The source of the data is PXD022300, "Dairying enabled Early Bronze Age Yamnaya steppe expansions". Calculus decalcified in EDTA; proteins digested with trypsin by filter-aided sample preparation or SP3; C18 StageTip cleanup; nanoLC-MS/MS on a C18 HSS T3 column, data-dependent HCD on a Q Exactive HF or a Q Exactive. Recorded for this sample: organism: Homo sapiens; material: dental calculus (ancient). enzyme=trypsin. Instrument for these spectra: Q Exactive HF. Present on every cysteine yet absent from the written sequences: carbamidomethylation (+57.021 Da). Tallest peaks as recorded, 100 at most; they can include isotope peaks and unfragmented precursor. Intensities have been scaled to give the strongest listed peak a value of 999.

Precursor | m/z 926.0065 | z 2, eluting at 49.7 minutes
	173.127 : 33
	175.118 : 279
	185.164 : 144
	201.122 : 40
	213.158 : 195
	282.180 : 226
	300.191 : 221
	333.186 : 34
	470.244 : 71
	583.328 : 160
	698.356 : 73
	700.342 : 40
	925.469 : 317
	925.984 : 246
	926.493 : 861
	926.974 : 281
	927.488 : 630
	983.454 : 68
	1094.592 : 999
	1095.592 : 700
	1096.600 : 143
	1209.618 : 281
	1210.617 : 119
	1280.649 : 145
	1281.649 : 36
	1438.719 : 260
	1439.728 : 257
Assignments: y10 = 1094.592, y10 13C = 1095.592, y11 = 1209.618, y1 = 175.118, y14 = 1438.719, y14 13C = 1439.728, b3-18 = 282.180, b3 = 300.191, b2 = 213.158, y5 = 583.328, y12 = 1280.649, a2 = 185.164, y10 13C2 = 1096.600, y11 13C = 1210.617, y6 = 698.356, y4 = 470.244, internal SI = 201.122, y12 13C = 1281.649, y3 = 333.186, internal SI-28 = 173.127
Sequences that fit:
1) IVSIGTADPSLVDIHGTR	near certain, 99%
Error: +4.7 ppm
Share of listed intensity explained: 64%
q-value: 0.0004
Measured neutral mass: 1849.998 Da
Order not fixed by the main ion series: I1-V2, G5-T6, P9-V12, G16-T17